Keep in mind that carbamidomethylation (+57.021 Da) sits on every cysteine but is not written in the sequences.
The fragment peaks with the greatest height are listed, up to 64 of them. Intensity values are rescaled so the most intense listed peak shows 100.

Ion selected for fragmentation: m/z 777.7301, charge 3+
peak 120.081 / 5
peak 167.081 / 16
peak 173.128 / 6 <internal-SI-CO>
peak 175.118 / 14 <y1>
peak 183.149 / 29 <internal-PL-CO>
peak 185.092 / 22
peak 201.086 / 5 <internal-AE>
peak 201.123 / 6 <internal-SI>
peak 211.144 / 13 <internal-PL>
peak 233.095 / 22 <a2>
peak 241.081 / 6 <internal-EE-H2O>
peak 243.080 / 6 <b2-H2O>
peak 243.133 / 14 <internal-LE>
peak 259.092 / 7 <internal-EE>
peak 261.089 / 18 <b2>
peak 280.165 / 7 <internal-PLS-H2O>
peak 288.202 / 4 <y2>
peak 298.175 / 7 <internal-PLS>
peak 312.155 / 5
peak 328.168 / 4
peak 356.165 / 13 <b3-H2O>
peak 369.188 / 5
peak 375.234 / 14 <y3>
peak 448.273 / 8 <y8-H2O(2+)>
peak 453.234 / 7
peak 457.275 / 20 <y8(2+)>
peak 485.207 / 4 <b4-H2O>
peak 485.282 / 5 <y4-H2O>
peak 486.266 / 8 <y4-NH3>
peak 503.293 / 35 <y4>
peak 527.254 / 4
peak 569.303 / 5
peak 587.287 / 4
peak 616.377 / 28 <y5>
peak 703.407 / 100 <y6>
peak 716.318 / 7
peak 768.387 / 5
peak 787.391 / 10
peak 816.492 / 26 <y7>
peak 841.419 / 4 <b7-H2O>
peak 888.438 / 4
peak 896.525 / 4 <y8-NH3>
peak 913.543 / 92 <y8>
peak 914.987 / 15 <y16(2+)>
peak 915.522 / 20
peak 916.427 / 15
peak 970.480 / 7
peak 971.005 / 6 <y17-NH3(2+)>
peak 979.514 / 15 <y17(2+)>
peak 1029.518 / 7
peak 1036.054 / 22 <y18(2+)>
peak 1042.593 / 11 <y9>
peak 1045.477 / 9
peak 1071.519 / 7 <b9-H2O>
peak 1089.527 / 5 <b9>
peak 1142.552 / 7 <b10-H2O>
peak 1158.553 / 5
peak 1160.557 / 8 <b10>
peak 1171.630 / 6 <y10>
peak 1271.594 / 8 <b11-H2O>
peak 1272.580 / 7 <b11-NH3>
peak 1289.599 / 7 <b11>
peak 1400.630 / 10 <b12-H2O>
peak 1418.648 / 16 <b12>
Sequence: EMLESIRETAEEPLSIQSLR
Certainty: 99%
Mods: none
Mass error: -4.4 ppm
Intensity explained: 80%
Protein match: BBSome complex member BBS1 (BBS1, Q8NFJ9)
Residues: 154-173
Taxon: Homo sapiens
Observed mass: 2330.168 Da
Order not shown by the fragments: E1-M2, S5-T9

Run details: The sample comes from Homo sapiens. The digestion used trypsin. Fragmentation: HCD.